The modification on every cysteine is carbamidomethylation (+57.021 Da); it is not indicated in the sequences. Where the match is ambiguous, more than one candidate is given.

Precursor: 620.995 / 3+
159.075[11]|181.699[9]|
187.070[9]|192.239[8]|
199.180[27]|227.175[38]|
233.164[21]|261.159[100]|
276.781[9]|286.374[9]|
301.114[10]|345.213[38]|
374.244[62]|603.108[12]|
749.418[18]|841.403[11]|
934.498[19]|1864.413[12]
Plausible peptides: {"DANVDVVTIGQYLQPTK": 0.90}
Modified residues: none | Formula: C82H133N21O28 | Calculated mass: 1859.9629 Da | Share of listed intensity explained: 25% | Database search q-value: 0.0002 | Taxon: Flavobacterium johnsoniae
Marked peaks: 159.075: a2, 187.070: b2, 301.114: b3, 345.213: y3, 749.418: y6, 934.498: y8

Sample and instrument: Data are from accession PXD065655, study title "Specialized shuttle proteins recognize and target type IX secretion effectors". The sample originates from Flavobacterium johnsoniae. Sample conditions: strain: CJ1827 (streptomycin-resistant derivative of ATCC 17061); material: cell lysate; medium: Casitone Yeast Extract (CYE); extract: anti-GFP co-immunoprecipitation after DSSO cross-linking. Digest: trypsin. The data come from Q Exactive Plus. Processing: isotope clusters collapsed and converted to charge 1; other peaks left as measured.